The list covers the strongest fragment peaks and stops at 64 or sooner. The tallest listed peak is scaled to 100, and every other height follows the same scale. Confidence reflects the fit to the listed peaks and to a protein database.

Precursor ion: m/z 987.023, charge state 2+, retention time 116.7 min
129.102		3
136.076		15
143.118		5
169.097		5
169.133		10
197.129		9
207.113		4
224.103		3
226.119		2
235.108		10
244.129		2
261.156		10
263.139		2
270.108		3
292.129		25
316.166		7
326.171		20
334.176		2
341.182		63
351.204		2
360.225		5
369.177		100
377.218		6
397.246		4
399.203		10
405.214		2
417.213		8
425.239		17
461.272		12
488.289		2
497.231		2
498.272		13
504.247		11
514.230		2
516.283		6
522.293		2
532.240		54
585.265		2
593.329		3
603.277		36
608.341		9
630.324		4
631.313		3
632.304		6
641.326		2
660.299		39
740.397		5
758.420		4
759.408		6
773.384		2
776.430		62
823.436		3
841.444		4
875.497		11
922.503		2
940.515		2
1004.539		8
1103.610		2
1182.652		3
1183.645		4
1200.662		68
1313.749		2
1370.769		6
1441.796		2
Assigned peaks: 261.156 is y2 +NK | 360.225 is y3 +V | 461.272 is y4 +T | 608.341 is y5 +F | 776.430 is y7 +PA | 875.497 is y8 +V | 1004.539 is y9 +E | 1103.610 is y10 +V | 1200.662 is y11 +P | 1313.749 is y12 +L | 1370.769 is y13 +G | 1441.796 is y14 +A | 270.108 is b3 +(pyro)-QSA | 369.177 is b4 +V | 532.240 is b5 +Y | 603.277 is b6 +A | 660.299 is b7 +G | 773.384 is b8 +L | 129.102 is y1-H2O | 244.129 is y2-NH3 | 758.420 is y7-H2O | 759.408 is y7-NH3 | 1182.652 is y11-H2O | 1183.645 is y11-NH3 | 922.503 is y18-H2O++ | 514.230 is b5-H2O | 585.265 is b6-H2O | 341.182 is a4 | 504.247 is a5 | 632.304 is a7 | 169.097 is int PA | 169.133 is int PV-CO | 197.129 is int PV | 207.113 is int YA-CO | 235.108 is int YA | 263.139 is int VY | 292.129 is int YAG | 316.166 is int PAF | 326.171 is int PVE | 334.176 is int AVY | 405.214 is int AVYA | 417.213 is int PAFT | 425.239 is int PVEV | 516.283 is int PAFTV | 522.293 is int PVEVP | 593.329 is int PVEVPA | 630.324 is int PAFTVN | 136.076 is immonium Y
Likeliest peptide: (pyro)-QSAVYAGLPVEVPAFTVNK
Confidence: 0.99
Modified residues: cyclisation to pyroglutamate on the N-terminus
Formula: C92H141N21O27
Bonds covered: 14 of 18
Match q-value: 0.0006

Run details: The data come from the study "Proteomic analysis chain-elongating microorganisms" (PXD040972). Sample conditions: organism: Clostridium kluyveri-dominated enrichment culture; material: cell pellet; medium: mineral medium. Peptides were generated by digestion with trypsin. Data were collected with HCD fragmentation on Q Exactive.